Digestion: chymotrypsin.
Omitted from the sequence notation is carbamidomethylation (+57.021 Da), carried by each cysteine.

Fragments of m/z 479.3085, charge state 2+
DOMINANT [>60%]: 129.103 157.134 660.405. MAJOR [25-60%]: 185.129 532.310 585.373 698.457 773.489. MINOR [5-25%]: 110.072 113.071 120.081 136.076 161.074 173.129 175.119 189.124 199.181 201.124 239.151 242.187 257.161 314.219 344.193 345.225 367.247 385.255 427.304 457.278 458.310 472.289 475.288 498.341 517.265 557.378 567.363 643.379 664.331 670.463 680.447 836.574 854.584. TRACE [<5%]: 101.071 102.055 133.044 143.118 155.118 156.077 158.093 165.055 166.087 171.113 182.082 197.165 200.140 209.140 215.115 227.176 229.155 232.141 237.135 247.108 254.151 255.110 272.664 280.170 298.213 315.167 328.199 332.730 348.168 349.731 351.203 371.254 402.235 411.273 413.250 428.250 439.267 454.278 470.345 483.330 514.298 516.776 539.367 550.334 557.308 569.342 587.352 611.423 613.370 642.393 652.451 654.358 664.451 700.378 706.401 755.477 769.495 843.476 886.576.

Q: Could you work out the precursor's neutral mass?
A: 956.602 Da [(m/z − 1.00728) × 2].

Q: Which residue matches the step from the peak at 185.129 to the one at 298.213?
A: Gap 113.084: leucine or isoleucine (L/I), residue mass 113.084.

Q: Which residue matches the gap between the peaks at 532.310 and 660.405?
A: The gap is 128.095, which matches lysine (K), residue mass 128.095.

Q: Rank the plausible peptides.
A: AIIKGKASLG, fairly high or AIIKGKSALG, very low
The order of two neighbouring residues is in doubt.

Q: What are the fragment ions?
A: 189.12 y(2), 475.29 y(5), 532.31 y(6), 660.41 y(7), 773.49 y(8), 886.58 y(9), 185.13 b(2), 298.21 b(3), 483.33 b(5), 611.42 b(6), 769.50 b(8), 385.26 b(8)²⁺, 171.11 y(2)-H2O, 457.28 y(5)-H2O, 514.30 y(6)-H2O, 642.39 y(7)-H2O, 643.38 y(7)-NH3, 755.48 y(8)-H2O, 664.45 b(7)-H2O, 332.73 b(7)-H2O²⁺, 157.13 a(2), 173.13 internal-SL-CO, 199.18 internal-II-CO, 200.14 internal-KA, 201.12 internal-SL, 227.18 internal-II, 242.19 internal-IK, 257.16 internal-GKA, 314.22 internal-KGK, 344.19 internal-GKAS, 427.30 internal-IKGK